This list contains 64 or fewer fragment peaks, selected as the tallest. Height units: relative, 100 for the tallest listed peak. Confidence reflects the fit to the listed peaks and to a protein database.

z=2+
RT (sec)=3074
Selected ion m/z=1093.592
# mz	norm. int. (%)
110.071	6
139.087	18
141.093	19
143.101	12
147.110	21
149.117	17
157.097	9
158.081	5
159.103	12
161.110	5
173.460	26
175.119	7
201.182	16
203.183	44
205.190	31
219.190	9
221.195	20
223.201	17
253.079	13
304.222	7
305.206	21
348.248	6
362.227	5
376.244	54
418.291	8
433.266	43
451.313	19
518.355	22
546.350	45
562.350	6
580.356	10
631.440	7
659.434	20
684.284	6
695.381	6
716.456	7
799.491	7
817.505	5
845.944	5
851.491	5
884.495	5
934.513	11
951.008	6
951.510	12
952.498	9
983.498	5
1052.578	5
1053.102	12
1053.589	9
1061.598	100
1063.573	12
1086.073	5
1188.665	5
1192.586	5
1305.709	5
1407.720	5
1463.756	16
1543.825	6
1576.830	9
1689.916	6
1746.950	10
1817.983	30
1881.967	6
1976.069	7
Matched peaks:
- 451.313: y1+
- 580.356: y2+
- 695.381: y3+
- 851.491: y4+
- 376.244: b1+
- 433.266: b2+
- 546.350: b3+
- 659.434: b4+
- 716.456: b5+
- 817.505: b6+
- 1188.665: b9+
- 562.350: y2-H2O+
- 934.513: y5-CH4SO+
- 1463.756: y10-CH4SO+
- 1576.830: y11-CH4SO+
- 1689.916: y12-CH4SO+
- 1746.950: y13-CH4SO+
- 799.491: b6-H2O+
- 348.248: a1+
- 518.355: a3+
- 631.440: a4+
- 1061.598: precursor-CH4SO++
ID: (itraq8)-AGLLGTLEEM(ox)RDEK(itraq8)
Posterior probability: 99%
Backbone bonds with an ion: 11 of 13
Precursor neutral mass: 2185.169 Da
Order not shown by the fragments: L7-E9

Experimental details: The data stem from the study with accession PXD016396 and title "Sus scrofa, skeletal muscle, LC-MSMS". Species: Sus scrofa domesticus. Proteins were subjected to digestion with trypsin. The fragmentation method was HCD, and the measurements were made on Orbitrap Fusion.